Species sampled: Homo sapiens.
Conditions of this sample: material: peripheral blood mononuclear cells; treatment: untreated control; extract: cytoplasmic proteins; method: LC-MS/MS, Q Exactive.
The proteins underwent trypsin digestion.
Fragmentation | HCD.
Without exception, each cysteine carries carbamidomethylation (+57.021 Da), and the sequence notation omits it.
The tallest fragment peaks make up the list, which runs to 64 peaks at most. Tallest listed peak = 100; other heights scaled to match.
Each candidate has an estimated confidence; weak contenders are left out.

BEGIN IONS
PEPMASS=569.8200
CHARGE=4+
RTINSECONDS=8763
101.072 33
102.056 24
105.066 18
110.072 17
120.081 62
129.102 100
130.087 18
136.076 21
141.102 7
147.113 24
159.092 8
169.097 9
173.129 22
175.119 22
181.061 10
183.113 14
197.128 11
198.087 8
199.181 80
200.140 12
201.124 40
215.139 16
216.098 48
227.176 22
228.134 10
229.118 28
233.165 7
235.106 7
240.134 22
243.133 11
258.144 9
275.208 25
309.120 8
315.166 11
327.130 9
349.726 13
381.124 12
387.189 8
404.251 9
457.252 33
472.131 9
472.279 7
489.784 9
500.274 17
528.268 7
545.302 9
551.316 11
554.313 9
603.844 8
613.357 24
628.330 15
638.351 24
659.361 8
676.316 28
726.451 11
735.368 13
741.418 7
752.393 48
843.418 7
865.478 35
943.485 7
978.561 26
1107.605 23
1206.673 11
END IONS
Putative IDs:
  LIKEELQSQVELLNSFEKK selected as M+1 (0.90)
Molecular formula: C102H171N25O33 | Monoisotopic mass: 2274.2471 Da | Explained intensity: 72% | Backbone bonds with an ion: 12 of 18 | Protein: Tripeptidyl-peptidase 2 (TPP2, P29144) | Position in protein: 169-187 | Measured neutral mass: 2275.251 Da (M+1 peak) | Residues whose order the peaks leave open: K3-E5, L6-Q9
Fragment assignments: [(101.072, "imm. Q"), (102.056, "imm. E"), (120.081, "imm. F"), (129.102, "y1-H2O"), (130.087, "y1-NH3"), (147.113, "y1"), (198.087, "internal QS-H2O"), (199.181, "a2"), (200.140, "internal QV-CO"), (201.124, "internal VE-CO"), (215.139, "internal EL-CO"), (216.098, "internal QS"), (227.176, "b2"), (228.134, "internal QV"), (229.118, "internal VE"), (235.106, "internal SF"), (240.134, "internal KE-H2O"), (243.133, "internal EL"), (258.144, "internal KE"), (275.208, "y2"), (315.166, "internal SQV"), (387.189, "internal KEE"), (404.251, "y3"), (489.784, "y8++"), (500.274, "internal IKEE"), (545.302, "y9-H2O++"), (551.316, "y4"), (603.844, "y10++"), (613.357, "b5"), (638.351, "y5"), (659.361, "y11-NH3++"), (735.368, "y6-NH3"), (752.393, "y6"), (865.478, "y7"), (978.561, "y8"), (1107.605, "y9"), (1206.673, "y10")]